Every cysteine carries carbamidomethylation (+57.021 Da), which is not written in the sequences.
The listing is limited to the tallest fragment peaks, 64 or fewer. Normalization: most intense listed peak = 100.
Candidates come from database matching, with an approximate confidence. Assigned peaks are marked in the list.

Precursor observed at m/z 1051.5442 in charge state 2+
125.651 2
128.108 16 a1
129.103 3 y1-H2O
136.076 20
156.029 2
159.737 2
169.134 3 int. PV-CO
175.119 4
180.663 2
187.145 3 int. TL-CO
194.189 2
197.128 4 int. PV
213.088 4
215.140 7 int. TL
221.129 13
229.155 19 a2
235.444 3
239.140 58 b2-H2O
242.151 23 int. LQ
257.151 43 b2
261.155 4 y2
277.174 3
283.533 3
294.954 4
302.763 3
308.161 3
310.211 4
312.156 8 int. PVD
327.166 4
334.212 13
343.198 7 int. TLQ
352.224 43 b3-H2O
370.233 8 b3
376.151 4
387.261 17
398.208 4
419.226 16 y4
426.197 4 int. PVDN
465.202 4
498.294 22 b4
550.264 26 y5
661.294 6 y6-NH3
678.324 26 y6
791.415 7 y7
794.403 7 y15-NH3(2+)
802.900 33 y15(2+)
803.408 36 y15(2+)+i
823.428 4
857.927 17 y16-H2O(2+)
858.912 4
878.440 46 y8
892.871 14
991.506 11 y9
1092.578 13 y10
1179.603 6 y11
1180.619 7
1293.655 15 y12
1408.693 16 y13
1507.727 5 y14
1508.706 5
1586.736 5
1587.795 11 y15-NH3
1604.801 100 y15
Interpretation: [Acetyl]-LTLQPVDNSTISLQMGTNK - 99%
Modifications: acetylation on the N-terminus; Molecular formula: C89H152N24O32S; Error: +0.6 ppm; Share of listed intensity explained: 81%; Organism: Homo sapiens

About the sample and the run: The sample under study is from Homo sapiens. The peptides result from digestion with trypsin. Peptide fragmentation: HCD.